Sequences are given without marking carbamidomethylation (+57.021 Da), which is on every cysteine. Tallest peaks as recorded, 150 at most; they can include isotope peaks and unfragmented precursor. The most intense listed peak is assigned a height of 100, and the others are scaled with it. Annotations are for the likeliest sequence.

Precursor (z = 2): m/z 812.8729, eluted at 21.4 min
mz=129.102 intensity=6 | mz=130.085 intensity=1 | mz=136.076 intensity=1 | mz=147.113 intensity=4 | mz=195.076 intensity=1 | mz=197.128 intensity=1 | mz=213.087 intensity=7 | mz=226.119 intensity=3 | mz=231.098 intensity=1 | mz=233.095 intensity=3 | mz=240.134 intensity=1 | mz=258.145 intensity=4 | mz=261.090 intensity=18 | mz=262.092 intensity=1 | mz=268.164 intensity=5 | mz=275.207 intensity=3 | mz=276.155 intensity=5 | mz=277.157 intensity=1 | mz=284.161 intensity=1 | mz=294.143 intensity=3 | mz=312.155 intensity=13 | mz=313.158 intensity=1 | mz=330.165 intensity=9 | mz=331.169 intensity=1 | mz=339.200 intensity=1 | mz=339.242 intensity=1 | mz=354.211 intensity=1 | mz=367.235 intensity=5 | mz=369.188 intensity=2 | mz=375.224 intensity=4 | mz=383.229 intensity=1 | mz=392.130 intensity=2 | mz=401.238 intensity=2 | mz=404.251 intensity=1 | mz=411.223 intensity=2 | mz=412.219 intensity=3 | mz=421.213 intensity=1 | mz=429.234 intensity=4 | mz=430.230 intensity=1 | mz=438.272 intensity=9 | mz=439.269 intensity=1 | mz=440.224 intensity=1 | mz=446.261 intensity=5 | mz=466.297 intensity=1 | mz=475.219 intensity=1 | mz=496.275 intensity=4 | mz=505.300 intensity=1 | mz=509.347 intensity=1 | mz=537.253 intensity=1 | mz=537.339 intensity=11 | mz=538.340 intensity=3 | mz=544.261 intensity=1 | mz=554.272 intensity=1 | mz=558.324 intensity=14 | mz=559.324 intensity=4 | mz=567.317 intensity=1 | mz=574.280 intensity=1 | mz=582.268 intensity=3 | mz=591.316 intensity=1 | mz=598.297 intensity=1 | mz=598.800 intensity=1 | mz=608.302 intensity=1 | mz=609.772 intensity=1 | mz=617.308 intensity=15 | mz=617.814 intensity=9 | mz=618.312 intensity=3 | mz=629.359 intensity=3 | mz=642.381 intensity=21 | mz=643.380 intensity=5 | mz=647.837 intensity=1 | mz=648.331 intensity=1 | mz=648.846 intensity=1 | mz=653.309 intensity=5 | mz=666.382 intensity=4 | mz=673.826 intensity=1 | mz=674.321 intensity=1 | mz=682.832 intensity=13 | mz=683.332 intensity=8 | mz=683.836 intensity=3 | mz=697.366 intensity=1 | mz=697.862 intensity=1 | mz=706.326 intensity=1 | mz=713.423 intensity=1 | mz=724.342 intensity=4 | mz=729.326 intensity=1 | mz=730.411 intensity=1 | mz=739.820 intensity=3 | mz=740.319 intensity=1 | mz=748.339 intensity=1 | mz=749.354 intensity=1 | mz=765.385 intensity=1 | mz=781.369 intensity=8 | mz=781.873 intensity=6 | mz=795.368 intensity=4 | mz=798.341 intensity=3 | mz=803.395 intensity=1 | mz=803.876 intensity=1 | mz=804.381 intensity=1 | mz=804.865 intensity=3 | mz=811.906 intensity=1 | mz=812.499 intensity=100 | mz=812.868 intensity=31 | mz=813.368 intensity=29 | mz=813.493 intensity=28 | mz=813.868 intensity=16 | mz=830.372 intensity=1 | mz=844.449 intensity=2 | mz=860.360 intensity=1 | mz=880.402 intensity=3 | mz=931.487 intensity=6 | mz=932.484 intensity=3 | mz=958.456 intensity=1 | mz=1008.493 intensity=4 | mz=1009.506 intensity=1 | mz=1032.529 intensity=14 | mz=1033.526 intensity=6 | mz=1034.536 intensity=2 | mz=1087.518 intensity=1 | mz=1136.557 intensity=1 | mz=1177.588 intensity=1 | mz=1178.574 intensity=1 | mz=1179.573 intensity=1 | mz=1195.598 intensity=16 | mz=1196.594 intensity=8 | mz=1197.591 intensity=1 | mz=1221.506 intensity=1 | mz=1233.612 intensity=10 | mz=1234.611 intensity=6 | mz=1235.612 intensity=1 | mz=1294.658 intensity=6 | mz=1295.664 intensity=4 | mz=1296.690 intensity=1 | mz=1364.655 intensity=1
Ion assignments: 147.113: y1, 276.155: y2, 404.251: y3, 505.300: y4, 765.385: y6, 880.402: y7, 1008.493: y8, 1136.557: y9, 1233.612: y10, 617.308: y10^2, 1364.655: y11, 682.832: y11^2, 261.090: b2, 392.130: b3, 860.360: b7, 1221.506: b10, 739.820: b12^2, 129.102: y1-H2O, 130.085: y1-NH3, 258.145: y2-H2O, 608.302: y10-H2O^2, 673.826: y11-H2O^2, 674.321: y11-NH3^2, 233.095: a2, 803.876: precursor-H2O^2, 812.868: precursor^2, 354.211: internal PQK, 729.326: internal PQKDEM, 262.092: b2 isotope, 277.157: y2 isotope, 617.814: y10^2 isotope, 618.312: y10^2 2nd isotope, 683.332: y11^2 isotope, 683.836: y11^2 2nd isotope, 740.319: b12^2 isotope, 804.381: precursor-H2O^2 isotope, 813.368: precursor^2 isotope, 813.868: precursor^2 2nd isotope, 1234.611: y10 isotope, 1235.612: y10 2nd isotope
Assignment: MEMPQKDEMTKEK
How sure: 0.99
Molecular formula: C66H113N17O24S3; Share of listed intensity explained: 34%; Bonds covered: 10 of 12; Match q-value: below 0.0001; From protein: Uncharacterized protein (A0A7M7IMA8); Position in protein: 441-453; Taxon: Nasonia vitripennis; Residues the ladder does not order: M1-E2, E8-M9

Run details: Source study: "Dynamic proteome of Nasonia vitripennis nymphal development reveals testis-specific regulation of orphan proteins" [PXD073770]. Origin (species): Nasonia vitripennis. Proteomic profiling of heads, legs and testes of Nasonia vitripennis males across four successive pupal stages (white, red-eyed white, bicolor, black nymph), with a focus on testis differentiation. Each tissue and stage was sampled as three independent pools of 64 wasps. The digestion used trypsin. Acquisition instrument: Q Exactive HF.